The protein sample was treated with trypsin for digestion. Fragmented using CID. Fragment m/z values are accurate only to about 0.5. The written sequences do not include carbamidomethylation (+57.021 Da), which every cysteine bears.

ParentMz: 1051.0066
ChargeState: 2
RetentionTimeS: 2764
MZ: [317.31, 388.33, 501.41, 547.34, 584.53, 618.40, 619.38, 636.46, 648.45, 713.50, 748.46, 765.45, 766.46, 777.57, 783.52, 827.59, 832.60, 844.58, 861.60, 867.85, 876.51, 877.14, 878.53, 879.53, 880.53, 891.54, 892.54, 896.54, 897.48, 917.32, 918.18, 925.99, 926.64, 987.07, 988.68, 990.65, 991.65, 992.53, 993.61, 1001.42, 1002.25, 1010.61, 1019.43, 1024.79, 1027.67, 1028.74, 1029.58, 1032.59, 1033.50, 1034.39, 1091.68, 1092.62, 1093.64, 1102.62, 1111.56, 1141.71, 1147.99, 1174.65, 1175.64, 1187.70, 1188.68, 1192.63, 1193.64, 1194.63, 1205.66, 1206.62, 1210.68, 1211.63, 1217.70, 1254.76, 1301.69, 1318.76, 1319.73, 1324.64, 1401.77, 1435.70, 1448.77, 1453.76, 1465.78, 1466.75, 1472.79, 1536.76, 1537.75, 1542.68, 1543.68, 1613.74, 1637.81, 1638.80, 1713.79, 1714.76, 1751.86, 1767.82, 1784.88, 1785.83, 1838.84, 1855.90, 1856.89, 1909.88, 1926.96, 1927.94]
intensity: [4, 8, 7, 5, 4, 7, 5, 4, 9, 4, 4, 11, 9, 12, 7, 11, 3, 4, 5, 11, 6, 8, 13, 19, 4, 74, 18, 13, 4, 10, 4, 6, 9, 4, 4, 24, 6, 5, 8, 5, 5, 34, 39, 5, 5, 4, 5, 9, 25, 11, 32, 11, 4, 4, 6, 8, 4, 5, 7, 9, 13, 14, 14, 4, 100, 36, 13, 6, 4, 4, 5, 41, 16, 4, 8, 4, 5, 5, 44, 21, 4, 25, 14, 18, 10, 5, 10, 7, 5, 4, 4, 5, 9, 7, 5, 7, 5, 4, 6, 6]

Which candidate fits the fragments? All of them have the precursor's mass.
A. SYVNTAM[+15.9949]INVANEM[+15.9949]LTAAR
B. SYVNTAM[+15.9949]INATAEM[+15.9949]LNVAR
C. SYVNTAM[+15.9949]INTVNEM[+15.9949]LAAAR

C = SYVNTAM[+15.9949]INTVNEM[+15.9949]LAAAR. Matching b and y ions: 18 for A, 15 for B and 28 for C.

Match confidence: 99%
Ion assignments: y3 (317.31), y4 (388.33), y5 (501.41), b5-H2O (547.34), b6-H2O (618.40), b6 (636.46), y6 (648.45), b7-H2O (765.45), y7 (777.57), b7 (783.52), y16(2+) (876.51), b8-H2O (878.53), b8-NH3 (879.53), b8-NH3 13C (880.53), y8 (891.54), y8 13C (892.54), b8 (896.54), b8 13C (897.48), y9 (990.65), y9 13C (991.65), b9-NH3 (993.61), b9 (1010.61), y10 (1091.68), y10 13C (1092.62), b10 (1111.56), y11-H2O (1187.70), y11-NH3 (1188.68), b11-H2O (1192.63), b11-NH3 (1193.64), b11-NH3 13C (1194.63), y11 (1205.66), y11 13C (1206.62), b11 (1210.68), b11 13C (1211.63), y12-NH3 (1301.69), y12 (1318.76), y12 13C (1319.73), b12 (1324.64), b13-H2O (1435.70), y13-NH3 (1448.77), b13 (1453.76), y13 (1465.78), y13 13C (1466.75), y14 (1536.76), y14 13C (1537.75), y15 (1637.81), y15 13C (1638.80), b15 (1713.79), b15 13C (1714.76), y16 (1751.86), b16-NH3 (1767.82), b16 (1784.88), b16 13C (1785.83), b17-NH3 (1838.84), b17 (1855.90), b17 13C (1856.89), b18-NH3 (1909.88), b18 (1926.96), b18 13C (1927.94)